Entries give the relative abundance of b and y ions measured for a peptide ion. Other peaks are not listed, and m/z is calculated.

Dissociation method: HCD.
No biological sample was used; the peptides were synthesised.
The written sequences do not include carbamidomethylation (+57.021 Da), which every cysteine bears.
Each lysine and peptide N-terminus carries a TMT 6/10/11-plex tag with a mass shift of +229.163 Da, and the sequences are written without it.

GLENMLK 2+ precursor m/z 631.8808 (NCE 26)
> 376.276 100 = y1
> 529.318 50 = b3
> 734.443 50 = y4
> 887.486 50 = b6

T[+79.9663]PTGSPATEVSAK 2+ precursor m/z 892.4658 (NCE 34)
> 376.276 47 = y1
> 411.184 100 = b1
> 447.313 15 = y2
> 534.345 30 = y3
> 633.413 16 = y4
> 753.338 2 = b5
> 762.456 8 = y5
> 863.504 8 = y6
> 934.541 3 = y7
> 1031.593 27 = y8
> 1118.625 4 = y9
> 1175.647 7 = y10
> 1276.695 3 = y11
> 1373.747 28 = y12

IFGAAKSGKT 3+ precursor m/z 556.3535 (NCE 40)
> 120.066 4 = y1
> 343.254 100 = b1
> 477.323 9 = y2
> 489.821 11 = y5++
> 490.323 38 = b2
> 523.842 20 = b6++
> 525.340 12 = y6++
> 534.345 20 = y3
> 547.344 19 = b3
> 560.858 17 = y7++
> 567.358 8 = b7++
> 589.369 53 = y8++
> 595.869 6 = b8++
> 618.381 23 = b4
> 621.377 44 = y4
> 662.903 83 = y9++
> 689.418 18 = b5
> 1049.672 7 = y6

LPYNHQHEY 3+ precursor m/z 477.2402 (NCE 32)
> 182.081 24 = y1
> 311.124 2 = y2
> 343.254 100 = b1
> 357.154 7 = y5++
> 414.175 2 = y6++
> 427.740 26 = b5++
> 440.307 7 = b2
> 448.183 13 = y3
> 491.769 50 = b6++
> 544.233 4 = y8++
> 560.298 29 = b7++
> 576.241 4 = y4
> 603.370 31 = b3
> 624.820 10 = b8++
> 713.300 8 = y5
> 717.413 42 = b4
> 827.343 5 = y6
> 854.472 17 = b5
> 982.531 18 = b6
> 990.406 1 = y7

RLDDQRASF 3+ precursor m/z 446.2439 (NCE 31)
> 166.086 58 = y1
> 193.639 12 = b1++
> 253.118 16 = y2
> 307.695 100 = b3++
> 365.208 97 = b4++
> 386.271 7 = b1
> 429.238 11 = b5++
> 480.257 10 = y4
> 542.807 6 = b7++
> 608.315 87 = y5
> 723.342 31 = y6
> 951.453 7 = y8

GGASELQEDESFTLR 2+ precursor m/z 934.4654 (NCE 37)
> 175.119 74 = y1
> 287.192 20 = b1
> 288.203 15 = y2
> 344.213 23 = b2
> 389.251 11 = y3
> 415.250 29 = b3
> 502.282 29 = b4
> 536.319 10 = y4
> 623.351 47 = y5
> 631.325 100 = b5
> 744.409 53 = b6
> 752.394 97 = y6
> 791.373 1 = y14++
> 867.421 24 = y7
> 872.468 38 = b7
> 996.463 11 = y8
> 1001.510 21 = b8
> 1116.537 41 = b9
> 1124.522 12 = y9
> 1237.606 18 = y10
> 1245.580 14 = b10
> 1332.612 10 = b11
> 1366.649 5 = y11
> 1453.681 8 = y12
> 1479.680 3 = b12
> 1524.718 3 = y13
> 1580.728 2 = b13
> 1581.739 7 = y14
> 1693.812 10 = b14